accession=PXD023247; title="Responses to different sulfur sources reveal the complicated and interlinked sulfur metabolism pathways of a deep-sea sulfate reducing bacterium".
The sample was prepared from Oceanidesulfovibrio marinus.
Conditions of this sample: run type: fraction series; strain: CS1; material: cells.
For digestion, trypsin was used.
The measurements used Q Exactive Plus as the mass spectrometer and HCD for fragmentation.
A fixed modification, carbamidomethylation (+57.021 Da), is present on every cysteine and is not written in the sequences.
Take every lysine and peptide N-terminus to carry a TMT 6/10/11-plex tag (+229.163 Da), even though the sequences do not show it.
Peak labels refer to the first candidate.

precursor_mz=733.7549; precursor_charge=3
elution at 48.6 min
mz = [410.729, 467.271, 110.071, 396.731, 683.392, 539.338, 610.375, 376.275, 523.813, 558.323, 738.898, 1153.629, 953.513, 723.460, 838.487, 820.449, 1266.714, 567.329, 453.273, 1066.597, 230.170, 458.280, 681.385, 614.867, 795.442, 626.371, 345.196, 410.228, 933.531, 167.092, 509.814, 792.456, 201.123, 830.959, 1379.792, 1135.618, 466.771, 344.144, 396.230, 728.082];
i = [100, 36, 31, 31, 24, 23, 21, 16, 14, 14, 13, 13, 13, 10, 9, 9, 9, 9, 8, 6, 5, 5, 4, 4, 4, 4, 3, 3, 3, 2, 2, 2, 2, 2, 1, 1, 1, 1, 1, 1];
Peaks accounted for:
- y1 +K, 376.275
- y2 +Y, 539.338
- y3 +A, 610.375
- y4 +L, 723.460
- y5 +D, 838.487
- y6 +D, 953.513
- y7 +L, 1066.597
- y8 +S, 1153.629
- y9 +I, 1266.714
- y10 +I, 1379.792
- b1 +D, 345.196
- b2 +L, 458.280
- b4 +PA, 626.371
- b5 +G, 683.392
- b6 +H, 820.449
- b6²⁺, 410.729
- b7 +I, 933.531
- b7²⁺, 467.271
- b8²⁺ +I, 523.813
- b9²⁺ +S, 567.329
- b11²⁺ +LD, 681.385
- b12²⁺ +D, 738.898
- b13²⁺ +L, 795.442
- b14²⁺ +A, 830.959
- y8-H2O, 1135.618
- b9-H2O²⁺, 558.323
- b10-H2O²⁺, 614.867
- a6, 792.456
- precursor-NH3³⁺, 728.082
- int. IS, 201.123
- int. LDD, 344.144
- H immonium, 110.071
- whole tag, 230.170
Sequence: DLPAGHIISLDDLAYK
Confidence in the match: secure
Mods: only the fixed ones
Elemental formula: C95[13C]8H165N21[15N]2O29
Monoisotopic mass: 2198.2353 Da
Error: +3.5 ppm
Intensity explained: 89%
Bond coverage: 14 of 15
Measured neutral mass: 2198.243 Da
Residues the ladder does not order: P3-A4